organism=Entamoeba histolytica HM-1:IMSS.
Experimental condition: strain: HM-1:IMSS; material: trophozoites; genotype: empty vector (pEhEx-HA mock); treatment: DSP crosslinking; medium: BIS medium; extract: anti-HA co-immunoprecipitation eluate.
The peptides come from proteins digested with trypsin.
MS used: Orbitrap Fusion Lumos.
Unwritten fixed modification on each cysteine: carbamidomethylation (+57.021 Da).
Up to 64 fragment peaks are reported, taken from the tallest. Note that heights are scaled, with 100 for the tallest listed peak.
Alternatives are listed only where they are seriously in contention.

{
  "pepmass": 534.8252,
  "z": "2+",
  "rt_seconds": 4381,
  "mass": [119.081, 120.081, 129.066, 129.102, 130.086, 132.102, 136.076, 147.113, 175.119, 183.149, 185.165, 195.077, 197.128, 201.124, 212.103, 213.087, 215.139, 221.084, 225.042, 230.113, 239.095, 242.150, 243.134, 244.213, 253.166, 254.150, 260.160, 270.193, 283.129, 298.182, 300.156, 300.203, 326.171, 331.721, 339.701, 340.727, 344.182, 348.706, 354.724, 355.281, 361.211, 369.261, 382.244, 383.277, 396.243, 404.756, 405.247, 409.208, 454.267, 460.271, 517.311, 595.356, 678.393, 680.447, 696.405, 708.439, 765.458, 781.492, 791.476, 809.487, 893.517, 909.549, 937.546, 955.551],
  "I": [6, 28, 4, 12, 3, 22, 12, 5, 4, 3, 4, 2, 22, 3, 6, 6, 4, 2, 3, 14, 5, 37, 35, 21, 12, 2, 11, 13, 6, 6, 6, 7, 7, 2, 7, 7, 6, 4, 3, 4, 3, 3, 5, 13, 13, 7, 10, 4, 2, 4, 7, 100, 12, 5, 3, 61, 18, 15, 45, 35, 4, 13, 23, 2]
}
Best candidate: IRIPDLTQI
ID confidence: secure, 99%
Competing matches: n/a
Modifications: none; Formula: C48H85N13O14; Monoisotopic mass: 1067.6339 Da; Mass error: +1.8 ppm; Explained intensity: 71%; Cleavages seen: 7 of 8; Source protein: Tetratricopeptide repeat protein (EHI_151200, C4LSG4); Protein positions: 432-440
Marked peaks: y1 = 132.102; internal-LT-H2O = 197.128; internal-TQ-H2O = 212.103; internal-PD = 213.087; internal-LT = 215.139; internal-TQ = 230.113; y2-H2O = 242.150; y2-NH3 = 243.134; b2-NH3 = 253.166; y2 = 260.160; b2 = 270.193; b5++ = 298.182; internal-IPD = 326.171; y3-NH3 = 344.182; b6++ = 354.724; a3 = 355.281; y3 = 361.211; b3 = 383.277; b7-H2O++ = 396.243; b7++ = 405.247; b8-H2O++ = 460.271; b5 = 595.356; a6 = 680.447; b6 = 708.439; a7 = 781.492; b7-H2O = 791.476; b7 = 809.487; a8 = 909.549; b8 = 937.546; y8 = 955.551